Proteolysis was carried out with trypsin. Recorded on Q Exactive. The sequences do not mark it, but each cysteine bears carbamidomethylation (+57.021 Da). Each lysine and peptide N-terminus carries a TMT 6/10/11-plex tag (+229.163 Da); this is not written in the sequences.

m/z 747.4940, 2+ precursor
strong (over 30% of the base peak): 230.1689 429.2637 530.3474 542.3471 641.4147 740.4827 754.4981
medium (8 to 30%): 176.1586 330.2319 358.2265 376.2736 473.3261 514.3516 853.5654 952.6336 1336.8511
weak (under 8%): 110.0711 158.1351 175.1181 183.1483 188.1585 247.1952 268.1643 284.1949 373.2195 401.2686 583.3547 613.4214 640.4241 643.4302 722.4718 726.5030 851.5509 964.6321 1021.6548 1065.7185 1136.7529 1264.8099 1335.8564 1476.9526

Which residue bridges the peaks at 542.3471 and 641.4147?
The gap amounts to 99.0676; the matching residue is valine (V) at residue mass 99.0684.

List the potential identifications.
QAIVIPIGPK
How sure: 0.99

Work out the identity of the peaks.
- y5, 740.4827
- b4, 641.4147
- b5, 754.4981
- b3, 542.3471
- y3, 530.3474
- tag ion, 230.1689
- b2, 429.2637
- y2, 473.3261
- b1, 358.2265
- y6, 853.5654
- y1, 376.2736
- y7, 952.6336
- a1, 330.2319
- a3, 514.3516
- y4, 643.4302
- a2, 401.2686
- b7, 964.6321
- y9, 1136.7529
- a5, 726.5030
- y8, 1065.7185
- a4, 613.4214
- internal AIV, 284.1949
- internal PIG, 268.1643
- b8, 1021.6548
- b6, 851.5509

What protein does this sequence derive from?
threonine--tRNA ligase (NEMVEDRAFT_v1g219591, A7SYN6), residues 456 to 465; the same sequence is also encoded elsewhere (other genes: 1).

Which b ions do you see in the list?
b1, b2, b3, b4, b5, b6, b7 and b8.